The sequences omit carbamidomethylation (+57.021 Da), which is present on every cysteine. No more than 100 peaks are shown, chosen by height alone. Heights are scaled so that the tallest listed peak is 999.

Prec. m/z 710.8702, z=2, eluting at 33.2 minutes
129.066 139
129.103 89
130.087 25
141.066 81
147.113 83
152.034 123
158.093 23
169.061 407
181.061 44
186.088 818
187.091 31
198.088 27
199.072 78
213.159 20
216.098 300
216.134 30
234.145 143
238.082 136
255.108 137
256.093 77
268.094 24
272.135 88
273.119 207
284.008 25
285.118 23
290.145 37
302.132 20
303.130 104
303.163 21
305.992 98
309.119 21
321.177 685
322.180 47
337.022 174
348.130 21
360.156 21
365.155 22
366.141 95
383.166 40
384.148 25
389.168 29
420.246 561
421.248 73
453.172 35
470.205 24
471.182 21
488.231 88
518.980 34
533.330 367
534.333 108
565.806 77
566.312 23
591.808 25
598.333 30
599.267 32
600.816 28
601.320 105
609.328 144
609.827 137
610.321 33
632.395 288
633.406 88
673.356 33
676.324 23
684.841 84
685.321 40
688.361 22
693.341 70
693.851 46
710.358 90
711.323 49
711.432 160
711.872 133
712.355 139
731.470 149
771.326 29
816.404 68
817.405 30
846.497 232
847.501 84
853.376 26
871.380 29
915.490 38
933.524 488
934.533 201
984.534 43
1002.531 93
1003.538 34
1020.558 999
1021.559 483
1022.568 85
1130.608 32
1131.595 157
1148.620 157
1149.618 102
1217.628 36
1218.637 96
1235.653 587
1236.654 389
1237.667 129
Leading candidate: GQSQSSDVVIVSSK
Certainty: 0.99
Mods: none
Chemical formula: C58H101N17O24
Monoisotopic mass: 1419.7205 Da
Share of listed intensity explained: 76%
Cleavages seen: 12 of 13
Precursor neutral mass: 1419.726 Da
Order taken from the database: G1-Q2
Fragment ions: 147.113: y1; 234.145: y2; 321.177: y3; 420.246: y4; 533.330: y5; 632.395: y6; 731.470: y7; 846.497: y8; 933.524: y9; 1020.558: y10; 1148.620: y11; 1235.653: y12; 186.088: b2; 273.119: b3; 129.103: y1-18; 130.087: y1-17; 216.134: y2-18; 303.163: y3-18; 1130.608: y11-18; 1131.595: y11-17; 565.806: y11-18(2+); 1217.628: y12-18; 609.328: y12-18(2+); 673.356: y13-18(2+); 169.061: b2-17; 255.108: b3-18; 256.093: b3-17; 383.166: b4-18; 384.148: b4-17; 470.205: b5-18; 471.182: b5-17; 771.326: b8-18; 871.380: b9-17; 158.093: a2; 198.088: internal-QS-18; 213.159: internal-VI; 216.098: internal-QS; 285.118: internal-SQS-18; 303.130: internal-SQS; 389.168: internal-SSDV; 187.091: b2 iso1; 322.180: y3 iso1; 421.248: y4 iso1; 534.333: y5 iso1; 566.312: y11-18(2+) iso1; 609.827: y12-18(2+) iso1; 847.501: y8 iso1; 934.533: y9 iso1; 1021.559: y10 iso1; 1022.568: y10 iso2; 1149.618: y11 iso1; 1236.654: y12 iso1; 1237.667: y12 iso2

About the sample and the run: organism=Homo sapiens. Fragmentation by HCD.